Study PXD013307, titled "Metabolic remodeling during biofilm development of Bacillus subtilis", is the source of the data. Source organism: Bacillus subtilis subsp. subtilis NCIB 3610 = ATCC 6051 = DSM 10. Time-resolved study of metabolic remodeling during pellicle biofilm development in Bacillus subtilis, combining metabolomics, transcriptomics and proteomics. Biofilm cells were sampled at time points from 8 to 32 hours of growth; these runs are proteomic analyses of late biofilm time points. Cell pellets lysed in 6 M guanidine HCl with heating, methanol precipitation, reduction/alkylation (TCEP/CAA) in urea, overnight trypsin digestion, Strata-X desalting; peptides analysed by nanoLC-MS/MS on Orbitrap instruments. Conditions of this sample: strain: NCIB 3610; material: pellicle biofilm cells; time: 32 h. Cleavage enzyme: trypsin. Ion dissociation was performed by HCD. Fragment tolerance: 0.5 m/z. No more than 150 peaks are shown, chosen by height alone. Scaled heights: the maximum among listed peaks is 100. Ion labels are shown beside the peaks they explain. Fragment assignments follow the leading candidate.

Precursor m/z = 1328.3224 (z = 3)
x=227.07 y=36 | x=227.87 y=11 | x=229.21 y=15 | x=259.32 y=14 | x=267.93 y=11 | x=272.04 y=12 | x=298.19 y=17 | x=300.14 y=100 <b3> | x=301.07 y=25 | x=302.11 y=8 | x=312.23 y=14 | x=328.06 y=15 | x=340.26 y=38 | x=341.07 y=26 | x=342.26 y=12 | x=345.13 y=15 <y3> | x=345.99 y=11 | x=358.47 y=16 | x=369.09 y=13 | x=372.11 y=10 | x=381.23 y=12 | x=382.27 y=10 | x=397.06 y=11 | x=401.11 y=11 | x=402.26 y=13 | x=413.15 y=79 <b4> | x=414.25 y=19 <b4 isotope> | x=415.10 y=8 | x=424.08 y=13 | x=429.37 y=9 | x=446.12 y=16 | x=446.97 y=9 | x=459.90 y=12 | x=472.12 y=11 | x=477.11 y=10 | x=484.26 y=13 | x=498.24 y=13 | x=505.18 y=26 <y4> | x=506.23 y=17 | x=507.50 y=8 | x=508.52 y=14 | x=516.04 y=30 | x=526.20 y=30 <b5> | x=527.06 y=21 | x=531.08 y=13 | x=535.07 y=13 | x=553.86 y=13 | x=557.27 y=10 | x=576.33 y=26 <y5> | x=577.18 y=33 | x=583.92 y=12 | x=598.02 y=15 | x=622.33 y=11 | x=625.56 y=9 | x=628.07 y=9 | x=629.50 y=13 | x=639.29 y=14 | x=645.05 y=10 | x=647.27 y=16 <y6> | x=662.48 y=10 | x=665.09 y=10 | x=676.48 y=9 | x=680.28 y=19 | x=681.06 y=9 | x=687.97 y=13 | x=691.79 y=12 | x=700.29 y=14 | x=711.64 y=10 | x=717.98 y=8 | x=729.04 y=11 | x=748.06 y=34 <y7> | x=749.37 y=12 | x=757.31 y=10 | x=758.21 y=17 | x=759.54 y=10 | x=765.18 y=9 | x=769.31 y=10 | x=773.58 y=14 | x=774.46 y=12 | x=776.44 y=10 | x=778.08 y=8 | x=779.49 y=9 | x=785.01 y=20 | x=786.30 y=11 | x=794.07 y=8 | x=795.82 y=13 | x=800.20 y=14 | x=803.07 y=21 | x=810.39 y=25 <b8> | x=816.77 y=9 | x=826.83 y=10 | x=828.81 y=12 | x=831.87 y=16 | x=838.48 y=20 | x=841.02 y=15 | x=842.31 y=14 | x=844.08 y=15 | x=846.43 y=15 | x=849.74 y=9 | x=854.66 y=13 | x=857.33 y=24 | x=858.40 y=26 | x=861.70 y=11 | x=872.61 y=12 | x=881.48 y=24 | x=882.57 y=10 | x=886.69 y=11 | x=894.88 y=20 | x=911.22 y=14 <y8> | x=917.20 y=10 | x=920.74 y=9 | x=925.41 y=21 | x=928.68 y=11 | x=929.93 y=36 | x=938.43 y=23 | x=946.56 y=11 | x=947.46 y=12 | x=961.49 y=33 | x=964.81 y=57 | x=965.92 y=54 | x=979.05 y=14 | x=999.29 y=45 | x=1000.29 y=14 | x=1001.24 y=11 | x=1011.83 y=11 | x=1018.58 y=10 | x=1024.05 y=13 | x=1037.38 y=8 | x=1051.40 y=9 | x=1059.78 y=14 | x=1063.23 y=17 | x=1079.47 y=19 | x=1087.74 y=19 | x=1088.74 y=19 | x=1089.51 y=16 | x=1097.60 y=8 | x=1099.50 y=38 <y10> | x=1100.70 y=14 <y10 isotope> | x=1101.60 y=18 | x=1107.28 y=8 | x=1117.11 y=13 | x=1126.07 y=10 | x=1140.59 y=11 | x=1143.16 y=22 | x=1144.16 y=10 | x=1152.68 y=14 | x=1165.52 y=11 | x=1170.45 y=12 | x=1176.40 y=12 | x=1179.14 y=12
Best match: DAIIINGINYYSHAIESAVEELPEIETSYTAAC[+57.0215]AVR - 0.90
PTMs: carbamidomethylation on C33
Formula: C175H272N44O60S
Cleavages seen: 11 of 35
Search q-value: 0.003
Protein: Polyketide synthase PksJ (pksJ, P40806)
Protein positions: 452-487
Neutral mass: 3981.945 Da
Residues the ladder does not order: D1-I3, N6-I8, N9-E26, T27-S28, A34-R36